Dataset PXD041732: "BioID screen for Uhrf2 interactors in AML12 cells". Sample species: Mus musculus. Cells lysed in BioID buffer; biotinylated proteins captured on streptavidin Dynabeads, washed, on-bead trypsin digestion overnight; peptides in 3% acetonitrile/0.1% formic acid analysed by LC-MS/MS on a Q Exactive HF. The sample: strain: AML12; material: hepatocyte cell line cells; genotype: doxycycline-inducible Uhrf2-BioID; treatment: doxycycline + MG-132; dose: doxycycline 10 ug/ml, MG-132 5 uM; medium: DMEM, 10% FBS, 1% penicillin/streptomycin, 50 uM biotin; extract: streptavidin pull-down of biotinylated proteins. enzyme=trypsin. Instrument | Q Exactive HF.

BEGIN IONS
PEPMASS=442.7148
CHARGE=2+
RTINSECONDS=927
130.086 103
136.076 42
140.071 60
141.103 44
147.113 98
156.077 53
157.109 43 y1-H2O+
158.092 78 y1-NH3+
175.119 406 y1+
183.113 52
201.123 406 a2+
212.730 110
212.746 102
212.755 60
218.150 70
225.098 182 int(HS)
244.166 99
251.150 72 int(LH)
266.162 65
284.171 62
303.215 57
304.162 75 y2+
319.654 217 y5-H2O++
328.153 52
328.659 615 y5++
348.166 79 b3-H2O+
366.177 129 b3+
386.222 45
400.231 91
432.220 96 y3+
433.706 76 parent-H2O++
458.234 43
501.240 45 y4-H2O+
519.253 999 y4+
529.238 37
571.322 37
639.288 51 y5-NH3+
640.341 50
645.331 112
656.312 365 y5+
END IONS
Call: DLHSQER
Chance of being right: 0.99
Chemical formula: C35H57N13O14
Monoisotopic mass: 883.4148 Da
Error: +0.3 ppm
Neutral mass: 883.415 Da
Order taken from the database: D1-L2